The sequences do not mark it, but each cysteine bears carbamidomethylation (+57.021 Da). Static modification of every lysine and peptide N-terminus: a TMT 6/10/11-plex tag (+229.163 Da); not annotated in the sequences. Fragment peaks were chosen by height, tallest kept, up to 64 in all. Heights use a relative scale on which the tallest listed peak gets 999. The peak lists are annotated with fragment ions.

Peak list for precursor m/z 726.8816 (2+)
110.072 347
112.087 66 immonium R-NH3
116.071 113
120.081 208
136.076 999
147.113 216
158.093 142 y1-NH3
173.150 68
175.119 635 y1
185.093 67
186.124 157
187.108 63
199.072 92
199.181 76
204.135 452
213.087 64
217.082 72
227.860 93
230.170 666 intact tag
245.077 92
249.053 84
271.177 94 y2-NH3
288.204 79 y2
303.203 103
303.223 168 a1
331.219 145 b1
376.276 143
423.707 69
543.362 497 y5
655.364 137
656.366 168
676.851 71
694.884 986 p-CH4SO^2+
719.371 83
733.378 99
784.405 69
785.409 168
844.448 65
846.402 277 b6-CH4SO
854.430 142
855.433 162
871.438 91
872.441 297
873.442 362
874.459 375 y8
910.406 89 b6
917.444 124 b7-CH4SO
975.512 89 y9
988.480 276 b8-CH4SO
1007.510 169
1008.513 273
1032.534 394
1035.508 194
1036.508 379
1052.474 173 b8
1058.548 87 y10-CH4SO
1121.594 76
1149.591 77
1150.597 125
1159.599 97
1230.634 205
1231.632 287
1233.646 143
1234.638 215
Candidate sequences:
1. TM[+15.9949]TSEDAAILR	99%
Modifications: oxidation on M2; Molecular formula: C57[13C]4H106N15[15N]O22S; Calculated monoisotopic mass: 1451.7493 Da; Matched intensity: 38%; Backbone bonds with an ion: 7 of 10; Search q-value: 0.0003; Protein's organism: Drosophila melanogaster; Observed mass: 1451.749 Da; Residues whose order the peaks leave open: S4-D6

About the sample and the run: Sample: Drosophila melanogaster. The sample: extract: iPOND streptavidin pull-down of EdU-labelled nascent chromatin; multiplexed conditions: EdU pulse and thymidine chase replicates. Digestion was done with trypsin. Fragmentation used: HCD.